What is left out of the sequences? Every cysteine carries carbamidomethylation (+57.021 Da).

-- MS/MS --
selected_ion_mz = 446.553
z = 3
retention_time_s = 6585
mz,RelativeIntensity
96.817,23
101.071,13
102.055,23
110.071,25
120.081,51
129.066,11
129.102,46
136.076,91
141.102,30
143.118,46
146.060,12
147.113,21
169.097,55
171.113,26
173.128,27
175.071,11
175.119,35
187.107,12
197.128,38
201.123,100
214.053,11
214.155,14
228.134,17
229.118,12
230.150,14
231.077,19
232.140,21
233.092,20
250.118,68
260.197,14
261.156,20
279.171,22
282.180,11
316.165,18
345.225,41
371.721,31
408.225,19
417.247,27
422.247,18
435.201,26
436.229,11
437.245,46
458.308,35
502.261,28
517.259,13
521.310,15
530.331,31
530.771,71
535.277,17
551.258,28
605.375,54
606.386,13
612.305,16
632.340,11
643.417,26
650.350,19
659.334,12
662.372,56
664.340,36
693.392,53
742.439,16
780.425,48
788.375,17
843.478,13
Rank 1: NYGCTHFIIGR (0.99)
PTMs: only the fixed ones; Chemical formula: C59H88N18O16S; Theoretical neutral mass: 1336.6346 Da; Bonds covered: 10 of 10; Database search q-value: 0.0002; Neutral mass: 1336.637 Da
Marked peaks: 110.071: imm H; 120.081: imm F; 136.076: imm Y; 175.119: y1+; 232.140: y2+; 250.118: a2+; 345.225: y3+; 371.721: y6++; 422.247: y7++; 458.308: y4+; 502.261: y8++; 530.771: y9++; 605.375: y5+; 612.305: y10++; 742.439: y6+; 843.478: y7+

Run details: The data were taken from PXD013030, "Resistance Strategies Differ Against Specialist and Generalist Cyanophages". Conditions of this sample: organism: Synechococcus; treatment: uninfected. The enzyme used for digestion was trypsin. Measured on Q Exactive (HCD).